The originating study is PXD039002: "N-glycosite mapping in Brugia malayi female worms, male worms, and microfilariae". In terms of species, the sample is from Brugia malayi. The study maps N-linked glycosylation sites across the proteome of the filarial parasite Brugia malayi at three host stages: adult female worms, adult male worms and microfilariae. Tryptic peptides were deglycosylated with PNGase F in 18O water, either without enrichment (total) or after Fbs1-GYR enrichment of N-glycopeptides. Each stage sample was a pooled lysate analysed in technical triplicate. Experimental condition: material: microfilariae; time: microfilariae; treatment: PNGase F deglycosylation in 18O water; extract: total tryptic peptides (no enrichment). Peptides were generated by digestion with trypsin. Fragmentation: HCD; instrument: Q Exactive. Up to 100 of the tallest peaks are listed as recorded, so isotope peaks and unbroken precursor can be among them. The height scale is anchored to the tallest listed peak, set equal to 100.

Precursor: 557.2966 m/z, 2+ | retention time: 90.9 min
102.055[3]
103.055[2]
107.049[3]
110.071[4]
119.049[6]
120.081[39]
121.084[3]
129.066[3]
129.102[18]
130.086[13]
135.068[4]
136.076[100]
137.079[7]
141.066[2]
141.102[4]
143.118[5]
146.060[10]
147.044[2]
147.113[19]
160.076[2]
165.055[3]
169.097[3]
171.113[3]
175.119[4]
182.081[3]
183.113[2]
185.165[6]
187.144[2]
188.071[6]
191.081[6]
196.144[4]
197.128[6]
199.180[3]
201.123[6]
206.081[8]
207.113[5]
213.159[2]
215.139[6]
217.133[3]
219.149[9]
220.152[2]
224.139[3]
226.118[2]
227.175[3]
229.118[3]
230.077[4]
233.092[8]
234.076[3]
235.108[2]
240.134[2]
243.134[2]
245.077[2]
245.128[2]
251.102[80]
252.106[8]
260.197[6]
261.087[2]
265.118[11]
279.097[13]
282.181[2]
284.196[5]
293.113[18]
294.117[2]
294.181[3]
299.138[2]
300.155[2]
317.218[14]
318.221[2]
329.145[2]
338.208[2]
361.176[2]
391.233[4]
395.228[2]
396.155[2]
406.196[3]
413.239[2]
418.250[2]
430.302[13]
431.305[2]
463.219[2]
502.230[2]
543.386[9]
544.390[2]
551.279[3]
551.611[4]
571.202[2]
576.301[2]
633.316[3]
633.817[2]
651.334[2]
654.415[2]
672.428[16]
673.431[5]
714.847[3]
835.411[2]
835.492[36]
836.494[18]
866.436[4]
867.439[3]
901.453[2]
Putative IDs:
  DYYEILGLK: 99%
Mods: none
Theoretical neutral mass: 1112.5754 Da
Error: +2.9 ppm
Source protein: BMA-DNJ-10, isoform g (Bma-dnj-10, A0A1I9G4K9)
Residues: 75-83
Organism: Brugia malayi
Order not fixed by the main ion series: D1-Y2
Peak labels: 102.06 [imm E]; 129.10 [y1-H2O]; 130.09 [y1-NH3]; 136.08 [imm Y]; 137.08 [imm Y+i]; 143.12 [int(LG-CO)]; 147.11 [y1]; 171.11 [int(LG)]; 199.18 [int(IL-CO)]; 215.14 [int(EI-CO)]; 227.18 [int(IL)]; 243.13 [int(EI)]; 251.10 [a2]; 252.11 [a2+i]; 260.20 [y2]; 261.09 [b2-H2O]; 265.12 [int(YE-CO)]; 279.10 [b2]; 284.20 [int(ILG)]; 293.11 [int(YE)]; 294.12 [int(YE)+i]; 317.22 [y3]; 318.22 [y3+i]; 406.20 [int(YEI)]; 413.24 [int(EILG)]; 418.25 [y7²⁺]; 430.30 [y4]; 431.31 [y4+i]; 543.39 [y5]; 544.39 [y5+i]; 571.20 [b4]; 654.42 [y6-H2O]; 672.43 [y6]; 673.43 [y6+i]; 835.49 [y7]; 836.49 [y7+i]